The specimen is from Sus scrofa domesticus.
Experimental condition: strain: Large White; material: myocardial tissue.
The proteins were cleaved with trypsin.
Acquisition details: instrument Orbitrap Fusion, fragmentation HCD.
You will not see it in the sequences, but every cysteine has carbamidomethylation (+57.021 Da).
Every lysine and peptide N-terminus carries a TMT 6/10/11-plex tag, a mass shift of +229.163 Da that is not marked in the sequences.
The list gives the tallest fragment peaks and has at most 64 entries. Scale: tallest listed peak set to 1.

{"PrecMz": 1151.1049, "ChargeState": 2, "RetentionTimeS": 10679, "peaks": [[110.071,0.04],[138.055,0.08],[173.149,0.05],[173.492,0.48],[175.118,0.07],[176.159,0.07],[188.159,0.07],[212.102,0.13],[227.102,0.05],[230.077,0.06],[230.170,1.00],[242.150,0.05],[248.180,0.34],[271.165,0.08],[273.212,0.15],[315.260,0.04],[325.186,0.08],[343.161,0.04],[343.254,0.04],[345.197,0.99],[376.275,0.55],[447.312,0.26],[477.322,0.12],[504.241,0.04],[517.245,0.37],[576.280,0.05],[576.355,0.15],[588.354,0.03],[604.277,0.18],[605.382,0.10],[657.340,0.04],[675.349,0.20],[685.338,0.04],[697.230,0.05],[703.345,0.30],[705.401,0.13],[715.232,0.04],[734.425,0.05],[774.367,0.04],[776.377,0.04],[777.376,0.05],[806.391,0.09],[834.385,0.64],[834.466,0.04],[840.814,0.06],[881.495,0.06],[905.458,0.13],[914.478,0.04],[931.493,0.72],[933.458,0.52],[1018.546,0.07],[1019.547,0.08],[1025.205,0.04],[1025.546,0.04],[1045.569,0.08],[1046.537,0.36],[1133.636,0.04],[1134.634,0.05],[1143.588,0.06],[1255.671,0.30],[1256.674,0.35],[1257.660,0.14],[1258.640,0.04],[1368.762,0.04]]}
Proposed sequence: N(+0.98)GDSVMVLPNIPEEEAK 0.98
PTMs: deamidation on N1; Error: -1.0 ppm; Intensity explained: 73%; Cleavages seen: 13 of 16
Interpreted peaks: internal-PN at 212.10 | internal-PE at 227.10 | tag ion at 230.17 | internal-LPN at 325.19 | b1 at 345.20 | y1 at 376.28 | y2 at 447.31 | b3 at 517.25 | a4 at 576.28 | y3 at 576.36 | b4 at 604.28 | a5 at 675.35 | b5-H2O at 685.34 | b5 at 703.35 | y4 at 705.40 | a6 at 806.39 | b6 at 834.39 | a7 at 905.46 | y6 at 931.49 | b7 at 933.46 | a8 at 1018.55 | a8 M+1 at 1019.55 | b8 at 1046.54 | b9 at 1143.59 | y9 at 1255.67 | y9 M+1 at 1256.67 | y10 at 1368.76